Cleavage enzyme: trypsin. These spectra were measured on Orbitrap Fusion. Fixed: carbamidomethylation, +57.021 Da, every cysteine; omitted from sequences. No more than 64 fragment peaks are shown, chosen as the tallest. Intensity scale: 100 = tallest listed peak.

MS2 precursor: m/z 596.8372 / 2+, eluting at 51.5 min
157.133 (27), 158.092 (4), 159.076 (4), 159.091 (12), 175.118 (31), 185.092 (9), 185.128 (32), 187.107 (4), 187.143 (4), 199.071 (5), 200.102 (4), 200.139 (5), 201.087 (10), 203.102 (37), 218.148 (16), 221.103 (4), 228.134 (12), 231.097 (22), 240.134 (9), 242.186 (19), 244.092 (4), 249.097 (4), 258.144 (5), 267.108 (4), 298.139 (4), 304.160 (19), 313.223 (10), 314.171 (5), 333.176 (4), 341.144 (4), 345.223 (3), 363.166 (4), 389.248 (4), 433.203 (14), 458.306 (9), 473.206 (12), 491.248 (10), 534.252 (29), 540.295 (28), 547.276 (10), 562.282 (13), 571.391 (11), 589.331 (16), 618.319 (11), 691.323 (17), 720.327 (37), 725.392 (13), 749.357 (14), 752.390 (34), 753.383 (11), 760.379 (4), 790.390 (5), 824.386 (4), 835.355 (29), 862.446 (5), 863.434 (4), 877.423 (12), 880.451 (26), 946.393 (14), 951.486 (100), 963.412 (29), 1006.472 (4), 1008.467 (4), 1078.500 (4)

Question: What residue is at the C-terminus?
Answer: Arginine, symbol R.

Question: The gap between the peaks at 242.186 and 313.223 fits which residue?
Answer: The match is alanine (A): gap 71.037, residue mass 71.037.

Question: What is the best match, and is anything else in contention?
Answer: {"LKAQYAETIR": "99%"}

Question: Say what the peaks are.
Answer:
175.118  y1
389.248  y3
589.331  y5
752.390  y6
880.451  y7
951.486  y8
540.295  y9++
242.186  b2
313.223  b3
158.092  y1-NH3
862.446  y7-H2O
363.166  internal AQY

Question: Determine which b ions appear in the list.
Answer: b2 and b3.

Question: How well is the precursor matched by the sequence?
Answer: The error is -1.1 ppm relative to the theoretical m/z of 596.8379.

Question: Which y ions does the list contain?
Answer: y1, y3, y5, y6, y7, y8 and y9.